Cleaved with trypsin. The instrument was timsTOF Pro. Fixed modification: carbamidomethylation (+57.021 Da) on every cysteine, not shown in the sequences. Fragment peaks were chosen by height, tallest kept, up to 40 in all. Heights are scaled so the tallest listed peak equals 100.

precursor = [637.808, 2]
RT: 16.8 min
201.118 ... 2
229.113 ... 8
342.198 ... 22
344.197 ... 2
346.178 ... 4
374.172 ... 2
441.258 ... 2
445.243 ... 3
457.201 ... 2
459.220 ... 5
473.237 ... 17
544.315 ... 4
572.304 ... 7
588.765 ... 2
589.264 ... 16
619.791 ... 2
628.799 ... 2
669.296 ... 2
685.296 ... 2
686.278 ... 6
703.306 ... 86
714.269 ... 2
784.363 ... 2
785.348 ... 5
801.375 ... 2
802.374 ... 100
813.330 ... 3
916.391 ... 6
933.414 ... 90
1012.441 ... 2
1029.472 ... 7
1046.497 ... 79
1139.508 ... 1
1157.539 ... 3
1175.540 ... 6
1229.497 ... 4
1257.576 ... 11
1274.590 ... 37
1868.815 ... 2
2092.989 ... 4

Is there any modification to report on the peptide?
No modifications to list.

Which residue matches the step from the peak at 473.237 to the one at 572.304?
gap=99.067; residue=valine (V); residue mass=99.068

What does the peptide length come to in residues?
Residues: 11.

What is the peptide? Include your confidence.
VEIMVNDQGNR, 0.99

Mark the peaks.
802.374 = y7 | 933.414 = y8 | 703.306 = y6 | 1046.497 = y9 | 342.198 = b3 | 473.237 = b4 | 589.264 = y5 | 572.304 = b5 | 1029.472 = y9-NH3 | 1175.540 = y10 | 916.391 = y8-NH3 | 686.278 = y6-NH3 | 785.348 = y7-NH3 | 544.315 = a5 | 346.178 = y3 | 445.243 = a4 | 685.296 = y6-H2O | 628.799 = prec-H2O²⁺ | 374.172 = int EIM | 457.201 = int VNDQ | 344.197 = int IMV | 801.375 = b7

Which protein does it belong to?
Endoplasmic reticulum chaperone BiP (PDIGIT_LOCUS5104, A0A9W4U9G3), residues 73 to 83.

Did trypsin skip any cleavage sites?
Missed cleavages: none.